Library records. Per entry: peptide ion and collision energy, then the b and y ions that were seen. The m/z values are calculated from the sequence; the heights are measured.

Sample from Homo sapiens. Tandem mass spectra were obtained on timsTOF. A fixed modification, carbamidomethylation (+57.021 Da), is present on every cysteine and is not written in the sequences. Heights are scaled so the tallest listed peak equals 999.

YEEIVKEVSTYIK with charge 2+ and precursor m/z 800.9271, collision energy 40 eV
293.113 302 b2
422.156 999 b3
423.260 394 y3
524.308 110 y4
535.240 495 b4
611.340 285 y5
634.308 210 b5
710.408 342 y6
839.451 368 y7
891.446 307 b7
967.546 333 y8
990.514 254 b8
1066.614 158 y9
1077.546 228 b9
1178.594 250 b10
1179.698 315 y10
1341.657 149 b11
1454.741 232 b12

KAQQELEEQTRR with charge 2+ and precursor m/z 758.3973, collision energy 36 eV
560.326 999 y4
689.369 938 y5
827.426 953 b7
956.468 707 b8
1188.597 692 y9
1341.676 538 b11

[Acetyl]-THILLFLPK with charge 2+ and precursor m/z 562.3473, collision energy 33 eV
244.166 570 y2
281.124 314 b2
357.250 270 y3
394.208 229 b3
504.318 255 y4
507.293 696 b4
617.402 274 y5
620.377 440 b5
730.486 955 y6
767.445 296 b6
843.570 999 y7
880.529 396 b7
980.629 222 y8

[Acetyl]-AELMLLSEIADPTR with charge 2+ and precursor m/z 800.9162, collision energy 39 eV
243.098 190 b2
356.182 961 b3
373.219 517 y3
487.222 999 b4
488.246 646 y4
559.283 419 y5
600.306 841 b5
672.367 337 y6
713.390 506 b6
800.422 100 b7
801.410 29 y7
888.442 730 y8
929.465 59 b8
1001.526 563 y9
1042.549 165 b9
1113.586 43 b10
1114.610 238 y10
1228.613 88 b11
1245.651 172 y11
1358.735 39 y12

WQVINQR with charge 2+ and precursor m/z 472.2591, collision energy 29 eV
303.178 88 y2
315.145 121 b2
414.214 119 b3
417.220 311 y3
530.305 617 y4
629.373 999 y5
641.341 39 b5
757.432 204 y6

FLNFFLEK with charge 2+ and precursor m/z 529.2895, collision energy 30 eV
261.160 575 b2
276.155 999 y2
375.203 861 b3
389.239 999 y3
522.271 724 b4
536.308 699 y4
683.376 937 y5
797.419 912 y6
910.503 961 y7